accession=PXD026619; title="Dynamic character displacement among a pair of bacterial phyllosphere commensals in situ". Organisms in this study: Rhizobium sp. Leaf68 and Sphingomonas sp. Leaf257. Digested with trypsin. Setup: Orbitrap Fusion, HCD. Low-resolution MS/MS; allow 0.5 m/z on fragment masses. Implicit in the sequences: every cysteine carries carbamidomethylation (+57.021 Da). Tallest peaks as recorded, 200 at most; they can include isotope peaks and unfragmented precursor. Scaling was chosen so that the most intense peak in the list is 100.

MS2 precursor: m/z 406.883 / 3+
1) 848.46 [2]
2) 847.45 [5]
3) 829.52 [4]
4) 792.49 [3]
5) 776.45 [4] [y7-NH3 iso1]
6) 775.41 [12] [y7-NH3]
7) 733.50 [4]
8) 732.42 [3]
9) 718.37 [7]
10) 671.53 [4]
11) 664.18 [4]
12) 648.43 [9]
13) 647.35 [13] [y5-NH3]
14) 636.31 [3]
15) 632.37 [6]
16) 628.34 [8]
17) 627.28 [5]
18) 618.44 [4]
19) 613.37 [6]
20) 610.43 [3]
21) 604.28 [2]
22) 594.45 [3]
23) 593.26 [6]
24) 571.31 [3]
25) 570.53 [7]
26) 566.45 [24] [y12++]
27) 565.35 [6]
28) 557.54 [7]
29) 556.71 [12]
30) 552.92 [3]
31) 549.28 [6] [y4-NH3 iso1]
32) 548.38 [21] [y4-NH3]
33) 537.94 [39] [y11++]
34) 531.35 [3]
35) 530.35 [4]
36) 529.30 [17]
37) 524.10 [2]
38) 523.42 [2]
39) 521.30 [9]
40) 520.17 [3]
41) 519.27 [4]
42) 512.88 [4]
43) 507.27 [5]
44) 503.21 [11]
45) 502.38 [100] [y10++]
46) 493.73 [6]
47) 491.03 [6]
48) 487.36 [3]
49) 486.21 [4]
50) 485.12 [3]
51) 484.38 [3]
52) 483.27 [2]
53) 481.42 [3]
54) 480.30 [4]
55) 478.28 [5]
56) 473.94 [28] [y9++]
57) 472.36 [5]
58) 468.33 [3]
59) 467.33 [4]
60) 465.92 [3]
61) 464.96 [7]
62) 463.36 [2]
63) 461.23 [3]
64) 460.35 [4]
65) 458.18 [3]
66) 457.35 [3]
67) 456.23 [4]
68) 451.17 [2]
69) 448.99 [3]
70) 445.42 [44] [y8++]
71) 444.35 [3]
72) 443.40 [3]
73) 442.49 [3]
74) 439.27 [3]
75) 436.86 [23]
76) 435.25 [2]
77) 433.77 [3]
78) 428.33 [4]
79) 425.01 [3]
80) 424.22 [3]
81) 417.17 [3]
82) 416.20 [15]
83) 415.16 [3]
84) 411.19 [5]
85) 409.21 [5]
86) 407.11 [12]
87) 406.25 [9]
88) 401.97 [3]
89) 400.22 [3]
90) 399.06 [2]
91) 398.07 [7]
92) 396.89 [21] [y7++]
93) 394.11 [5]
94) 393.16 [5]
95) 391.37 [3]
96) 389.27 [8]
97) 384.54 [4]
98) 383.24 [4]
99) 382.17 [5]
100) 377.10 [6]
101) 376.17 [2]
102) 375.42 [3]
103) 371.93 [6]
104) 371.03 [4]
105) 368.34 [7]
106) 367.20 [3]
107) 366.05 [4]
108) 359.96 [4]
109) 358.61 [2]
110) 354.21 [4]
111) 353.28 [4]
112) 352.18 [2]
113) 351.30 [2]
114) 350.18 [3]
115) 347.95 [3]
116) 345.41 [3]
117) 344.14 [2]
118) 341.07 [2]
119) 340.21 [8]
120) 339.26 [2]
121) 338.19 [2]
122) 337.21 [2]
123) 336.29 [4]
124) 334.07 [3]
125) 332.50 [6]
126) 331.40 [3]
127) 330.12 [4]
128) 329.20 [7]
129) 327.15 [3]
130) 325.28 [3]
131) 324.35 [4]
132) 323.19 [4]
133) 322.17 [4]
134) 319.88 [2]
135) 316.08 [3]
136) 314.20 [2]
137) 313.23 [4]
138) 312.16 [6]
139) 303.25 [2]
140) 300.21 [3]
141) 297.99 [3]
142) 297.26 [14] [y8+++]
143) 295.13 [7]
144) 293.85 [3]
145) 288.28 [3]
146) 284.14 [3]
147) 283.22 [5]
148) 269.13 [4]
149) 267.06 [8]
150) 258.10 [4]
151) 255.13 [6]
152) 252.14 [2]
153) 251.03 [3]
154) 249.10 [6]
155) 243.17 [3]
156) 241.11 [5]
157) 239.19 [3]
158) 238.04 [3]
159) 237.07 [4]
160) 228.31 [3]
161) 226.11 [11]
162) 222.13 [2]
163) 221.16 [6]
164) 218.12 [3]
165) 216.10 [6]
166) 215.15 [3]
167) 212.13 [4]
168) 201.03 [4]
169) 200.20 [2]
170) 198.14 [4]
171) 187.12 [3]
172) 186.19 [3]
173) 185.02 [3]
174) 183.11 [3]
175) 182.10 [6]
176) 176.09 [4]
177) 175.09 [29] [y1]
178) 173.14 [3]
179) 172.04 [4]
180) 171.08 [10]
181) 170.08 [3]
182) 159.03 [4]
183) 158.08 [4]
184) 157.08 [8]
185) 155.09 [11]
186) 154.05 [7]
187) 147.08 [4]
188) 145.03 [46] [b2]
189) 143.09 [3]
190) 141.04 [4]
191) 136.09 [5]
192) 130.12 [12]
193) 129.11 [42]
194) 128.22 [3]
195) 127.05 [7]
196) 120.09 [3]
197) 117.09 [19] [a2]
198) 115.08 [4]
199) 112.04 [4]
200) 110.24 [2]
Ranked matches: {"SGAGGPGAVSFRR": "99%"}
Modified residues: none
Calculated mass: 1217.6265 Da
Explained intensity: 32%
Bonds covered: 7 of 12
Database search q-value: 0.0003
Neutral mass: 1217.627 Da